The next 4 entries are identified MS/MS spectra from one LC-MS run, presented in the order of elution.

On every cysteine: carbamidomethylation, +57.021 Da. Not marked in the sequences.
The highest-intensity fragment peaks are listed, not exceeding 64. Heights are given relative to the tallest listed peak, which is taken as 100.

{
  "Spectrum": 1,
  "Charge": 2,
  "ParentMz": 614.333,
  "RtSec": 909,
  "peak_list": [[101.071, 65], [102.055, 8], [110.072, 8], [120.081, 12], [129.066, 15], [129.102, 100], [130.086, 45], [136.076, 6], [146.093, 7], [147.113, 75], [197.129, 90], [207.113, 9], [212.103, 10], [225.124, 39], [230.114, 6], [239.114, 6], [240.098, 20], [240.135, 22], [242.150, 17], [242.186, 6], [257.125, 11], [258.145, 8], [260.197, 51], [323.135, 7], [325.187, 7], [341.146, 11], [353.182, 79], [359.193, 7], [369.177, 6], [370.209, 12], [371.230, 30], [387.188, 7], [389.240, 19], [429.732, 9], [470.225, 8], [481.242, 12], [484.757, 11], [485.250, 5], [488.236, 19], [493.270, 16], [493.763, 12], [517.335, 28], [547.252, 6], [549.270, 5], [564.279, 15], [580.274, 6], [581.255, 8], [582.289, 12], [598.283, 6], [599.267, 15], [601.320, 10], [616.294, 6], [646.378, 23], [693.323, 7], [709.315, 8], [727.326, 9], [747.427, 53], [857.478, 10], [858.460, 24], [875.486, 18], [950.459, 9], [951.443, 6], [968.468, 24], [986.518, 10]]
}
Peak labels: 147.113 -> y1 +K, 260.197 -> y2 +L, 389.240 -> y3 +E, 517.335 -> y4 +K, 646.378 -> y5 +E, 747.427 -> y6 +T, 875.486 -> y7 +Q, 225.124 -> b2 +[-17.0265]-QL, 353.182 -> b3 +Q, 481.242 -> b4 +Q, 582.289 -> b5 +T, 968.468 -> b8 +EKE, 129.102 -> y1-H2O, 130.086 -> y1-NH3, 242.186 -> y2-H2O, 371.230 -> y3-H2O, 857.478 -> y7-H2O, 858.460 -> y7-NH3, 429.732 -> y7-NH3++, 986.518 -> y8-NH3, 493.270 -> y8-H2O++, 493.763 -> y8-NH3++, 207.113 -> b2-H2O, 564.279 -> b5-H2O, 693.323 -> b6-H2O, 950.459 -> b8-H2O, 951.443 -> b8-NH3, 197.129 -> a2, 325.187 -> a3, 212.103 -> internal QT-H2O, 230.114 -> internal QT, 240.135 -> internal EK-H2O, 242.150 -> internal LQ, 257.125 -> internal QQ, 258.145 -> internal EK, 359.193 -> internal TEK, 369.177 -> internal EKE-H2O, 370.209 -> internal LQQ, 387.188 -> internal EKE, 488.236 -> internal TEKE, 101.071 -> imm. Q, 102.055 -> imm. E
Proposed peptide: [-17.0265]-QLQQTEKELK
Estimated confidence: confident, 99%
Modified residues: cyclisation to pyroglutamate on the N-terminus; Source protein: Structural maintenance of chromosomes protein 1B (SMC1B, Q8NDV3); Order not fixed by the main ion series: Q1-L2

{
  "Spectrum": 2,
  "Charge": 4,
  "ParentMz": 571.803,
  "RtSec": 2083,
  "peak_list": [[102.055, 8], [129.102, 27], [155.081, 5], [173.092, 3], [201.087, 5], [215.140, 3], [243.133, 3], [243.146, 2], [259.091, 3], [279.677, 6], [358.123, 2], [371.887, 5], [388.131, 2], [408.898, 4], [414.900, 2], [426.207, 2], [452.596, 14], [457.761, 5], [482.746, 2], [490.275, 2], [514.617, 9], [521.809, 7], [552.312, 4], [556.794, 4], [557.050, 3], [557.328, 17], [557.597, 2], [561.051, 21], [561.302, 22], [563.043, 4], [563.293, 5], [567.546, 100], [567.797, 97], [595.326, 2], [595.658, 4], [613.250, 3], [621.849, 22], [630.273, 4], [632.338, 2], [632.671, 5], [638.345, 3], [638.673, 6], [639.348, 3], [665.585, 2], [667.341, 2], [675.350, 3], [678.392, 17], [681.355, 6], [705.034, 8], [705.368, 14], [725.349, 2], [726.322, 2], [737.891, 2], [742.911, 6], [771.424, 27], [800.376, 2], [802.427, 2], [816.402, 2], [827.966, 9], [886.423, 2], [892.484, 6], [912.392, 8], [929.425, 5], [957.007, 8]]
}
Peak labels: 279.677 -> y4++, 457.761 -> y7++ +LNE, 521.809 -> y8++ +K, 557.328 -> y9++ +A, 371.887 -> y9+++, 621.849 -> y10++ +E, 414.900 -> y10+++, 678.392 -> y11++ +L, 452.596 -> y11+++, 742.911 -> y12++ +E, 771.424 -> y13++ +G, 514.617 -> y13+++, 827.966 -> y14++ +L, 552.312 -> y14+++, 892.484 -> y15++ +E, 595.326 -> y15+++, 957.007 -> y16++ +E, 638.345 -> y16+++, 681.355 -> y17+++ +E, 705.034 -> y18+++ +A, 243.146 -> b2 +[+43.0058]-KA, 630.273 -> b5 +EEE, 800.376 -> b7 +LG, 929.425 -> b8 +E, 613.250 -> b5-NH3, 725.349 -> b6-H2O, 912.392 -> b8-NH3, 567.546 -> prec-NH3++++, 173.092 -> internal AE-CO, 201.087 -> internal AE, 215.140 -> internal EL-CO, 243.133 -> internal EL, 259.091 -> internal EE, 102.055 -> imm. E, 567.797 -> prec-NH3++++ isotope, 595.658 -> y15+++ isotope, 705.368 -> y18+++ isotope
Proposed peptide: [+43.0058]-KAEEELGELEAKLNENLRR
Estimated confidence: confident, 99%
Modified residues: carbamylation on the N-terminus; Source protein: Structural maintenance of chromosomes protein 3 (SMC3, Q9UQE7); Order not fixed by the main ion series: L13-E15, N16-R19

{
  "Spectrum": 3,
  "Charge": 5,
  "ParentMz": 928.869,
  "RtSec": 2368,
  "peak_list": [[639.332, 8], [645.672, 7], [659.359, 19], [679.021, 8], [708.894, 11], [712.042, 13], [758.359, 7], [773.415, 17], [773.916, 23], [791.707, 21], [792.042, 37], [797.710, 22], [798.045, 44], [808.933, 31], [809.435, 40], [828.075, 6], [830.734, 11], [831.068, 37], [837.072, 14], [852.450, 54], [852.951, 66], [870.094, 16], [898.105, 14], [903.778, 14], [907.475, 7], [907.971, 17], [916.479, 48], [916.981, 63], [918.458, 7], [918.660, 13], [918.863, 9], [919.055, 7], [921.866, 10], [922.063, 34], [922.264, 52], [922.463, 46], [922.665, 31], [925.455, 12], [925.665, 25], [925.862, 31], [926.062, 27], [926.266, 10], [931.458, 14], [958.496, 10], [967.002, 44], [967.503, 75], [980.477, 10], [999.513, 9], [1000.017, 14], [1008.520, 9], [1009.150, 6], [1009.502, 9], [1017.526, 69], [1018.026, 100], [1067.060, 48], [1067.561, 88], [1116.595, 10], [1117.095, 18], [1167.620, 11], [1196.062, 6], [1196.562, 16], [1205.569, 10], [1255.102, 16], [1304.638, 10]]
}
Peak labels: 659.359 -> y12++, 708.894 -> y13++ +V, 773.415 -> y14++ +E, 808.933 -> y15++ +A, 852.450 -> y16++ +S, 916.479 -> y17++ +Q, 967.002 -> y18++ +T, 1017.526 -> y19++ +T, 1067.060 -> y20++ +V, 1116.595 -> y21++ +V, 931.458 -> b14++, 907.475 -> y17-H2O++, 907.971 -> y17-NH3++, 958.496 -> y18-NH3++, 1008.520 -> y19-H2O++, 922.463 -> b14-H2O++, 1196.062 -> b19-H2O++, 1196.562 -> b19-NH3++, 925.455 -> prec-NH3^5, 773.916 -> y14++ isotope, 809.435 -> y15++ isotope, 852.951 -> y16++ isotope, 916.981 -> y17++ isotope, 967.503 -> y18++ isotope, 1018.026 -> y19++ isotope, 1067.561 -> y20++ isotope, 1117.095 -> y21++ isotope
Proposed peptide: [+43.0058]-KNREELDKYWSQQIEESTTVVTTQSAEVGAAETTLTELRR
Estimated confidence: fairly confident, 90%
Modified residues: carbamylation on the N-terminus; Source protein: Keratin, type I cytoskeletal 18 (KRT18, P05783); Order not fixed by the main ion series: K1-I14, E15-T19, G29-R40

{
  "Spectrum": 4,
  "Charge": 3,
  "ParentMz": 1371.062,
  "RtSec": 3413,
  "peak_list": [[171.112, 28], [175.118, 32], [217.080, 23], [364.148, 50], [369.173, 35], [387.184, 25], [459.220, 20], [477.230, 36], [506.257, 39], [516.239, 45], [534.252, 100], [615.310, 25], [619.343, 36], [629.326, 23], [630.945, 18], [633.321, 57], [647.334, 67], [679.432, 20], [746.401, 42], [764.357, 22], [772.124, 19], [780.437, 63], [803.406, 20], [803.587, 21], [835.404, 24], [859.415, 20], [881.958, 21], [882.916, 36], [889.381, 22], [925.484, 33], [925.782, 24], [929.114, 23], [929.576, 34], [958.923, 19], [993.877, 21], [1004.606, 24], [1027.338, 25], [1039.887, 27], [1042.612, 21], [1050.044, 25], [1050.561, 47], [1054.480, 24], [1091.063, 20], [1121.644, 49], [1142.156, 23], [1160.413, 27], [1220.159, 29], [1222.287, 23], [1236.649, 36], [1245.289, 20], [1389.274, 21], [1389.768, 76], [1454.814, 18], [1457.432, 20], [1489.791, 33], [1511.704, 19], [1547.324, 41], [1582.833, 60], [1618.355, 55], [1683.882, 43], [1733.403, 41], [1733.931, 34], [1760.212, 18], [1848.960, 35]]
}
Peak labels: 175.118 -> y1 +R, 780.437 -> y6, 1121.644 -> y9 +KNV, 1236.649 -> y10 +D, 1848.960 -> y15, 1050.044 -> y17++ +HL, 1389.274 -> y23++, 171.112 -> b2 +GI, 387.184 -> b4 +SE, 534.252 -> b5 +F, 647.334 -> b6 +I, 746.401 -> b7 +V, 369.173 -> b4-H2O, 516.239 -> b5-H2O, 629.326 -> b6-H2O, 506.257 -> a5, 619.343 -> a6, 364.148 -> internal SEF, 477.230 -> internal ISEF, 679.432 -> internal PLEIIL
Proposed peptide: GISEFIVMAADAEPLEIILHLPLLCEDKNVPYVFVR
Estimated confidence: fairly confident, 90%
Modified residues: only the fixed ones; Source protein: NHP2-like protein 1 (SNU13, P55769); Order not fixed by the main ion series: G1-I2, S3-E4, M8-E13, P14-L19, H20-L21, P22-E26, K28-V30, P31-V35

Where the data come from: Taxonomy: Homo sapiens. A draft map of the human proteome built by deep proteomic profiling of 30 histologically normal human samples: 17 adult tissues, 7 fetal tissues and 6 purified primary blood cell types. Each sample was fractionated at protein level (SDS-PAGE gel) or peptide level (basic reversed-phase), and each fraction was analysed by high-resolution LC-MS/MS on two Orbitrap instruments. Sample conditions: clinical group: histologically normal; time: fetal; material: ovary; extract: basic reversed-phase peptide fractionation; method: basic reversed-phase fractionation, LTQ Orbitrap Velos; fraction: 12. Proteolysis: trypsin. The technique used to fragment the peptides was HCD.